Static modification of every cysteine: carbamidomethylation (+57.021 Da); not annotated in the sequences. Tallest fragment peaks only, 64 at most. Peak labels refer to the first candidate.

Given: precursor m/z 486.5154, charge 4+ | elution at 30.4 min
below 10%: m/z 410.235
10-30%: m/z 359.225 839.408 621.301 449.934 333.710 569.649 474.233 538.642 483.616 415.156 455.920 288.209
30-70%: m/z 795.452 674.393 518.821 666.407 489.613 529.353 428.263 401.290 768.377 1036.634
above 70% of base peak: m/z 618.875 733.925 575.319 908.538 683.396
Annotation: y5^2+ at 333.710, y3 at 401.290, y12^3+ at 489.613, y8^2+ at 518.821, y4 at 529.353, y13^3+ at 538.642, y10^2+ at 618.875, y5 at 666.407, y11-H2O^2+ at 674.393, y11^2+ at 683.396, y12^2+ at 733.925, y6 at 795.452, y7 at 908.538, y8 at 1036.634
First choice: SNQFTESLKLEHQLLR
Confidence: 0.99
Elemental formula: C85H139N25O27; Theoretical neutral mass: 1942.0272 Da; Intensity explained: 68%; Order not shown by the fragments: S1-Q3, S7-L8, L14-R16

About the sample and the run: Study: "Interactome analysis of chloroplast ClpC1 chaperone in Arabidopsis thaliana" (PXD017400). The sample was sourced from Arabidopsis thaliana. Sample conditions: material: rosette leaf, StrepTactin affinity eluate. The protease here was trypsin. MS/MS acquired on Q Exactive.